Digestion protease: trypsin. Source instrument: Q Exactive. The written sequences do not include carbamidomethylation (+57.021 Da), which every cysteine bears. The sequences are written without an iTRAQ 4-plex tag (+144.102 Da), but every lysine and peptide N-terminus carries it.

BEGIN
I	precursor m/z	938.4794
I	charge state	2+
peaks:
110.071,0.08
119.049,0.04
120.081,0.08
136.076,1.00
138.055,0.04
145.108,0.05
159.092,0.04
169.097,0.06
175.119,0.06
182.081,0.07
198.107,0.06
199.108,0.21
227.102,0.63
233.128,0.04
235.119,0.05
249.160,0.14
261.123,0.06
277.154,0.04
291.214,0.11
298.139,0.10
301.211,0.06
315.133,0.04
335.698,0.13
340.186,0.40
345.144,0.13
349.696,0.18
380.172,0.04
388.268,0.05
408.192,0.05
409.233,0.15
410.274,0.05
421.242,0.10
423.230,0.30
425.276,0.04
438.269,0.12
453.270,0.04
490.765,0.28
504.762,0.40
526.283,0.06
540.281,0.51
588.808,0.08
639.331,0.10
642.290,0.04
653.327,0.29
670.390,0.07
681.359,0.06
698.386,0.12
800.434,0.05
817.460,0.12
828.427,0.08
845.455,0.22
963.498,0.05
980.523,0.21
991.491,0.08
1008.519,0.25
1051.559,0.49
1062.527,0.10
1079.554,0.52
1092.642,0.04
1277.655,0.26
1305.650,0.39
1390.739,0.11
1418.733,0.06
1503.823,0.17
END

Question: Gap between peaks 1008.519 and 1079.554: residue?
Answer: The separation is 71.035, consistent with alanine (A) at residue mass 71.037.

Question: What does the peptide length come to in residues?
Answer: The peptide has 13 residues.

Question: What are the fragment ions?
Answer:
y1+	182.081
y2+	345.144
b1+	301.211
b2+	438.269
b4+	698.386
b5+	845.455
b6+	1008.519
b6++	504.762
b7+	1079.554
b7++	540.281
b8++	588.808
b9+	1305.650
b9++	653.327
b10+	1418.733
b2-NH3+	421.242
b4-NH3+	681.359
b5-NH3+	828.427
b6-NH3+	991.491
b7-NH3+	1062.527
a2+	410.274
a4+	670.390
a5+	817.460
a6+	980.523
a7+	1051.559
a9+	1277.655
a10+	1390.739
internal-AP	169.097
internal-PE-CO	199.108
internal-PE	227.102
internal-PY-CO	233.128
internal-HP	235.119
internal-LY-CO	249.160
internal-PY	261.123
internal-LY	277.154
internal-APE	298.139
internal-PEL	340.186
internal-PYF	408.192
internal-PELL	453.270
internal-PYFYA	642.290
imm H	110.071
imm F	120.081
imm Y	136.076
tag ion	145.108

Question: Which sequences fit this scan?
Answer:
1) RHPYFYAPELLYY (prob. 99%)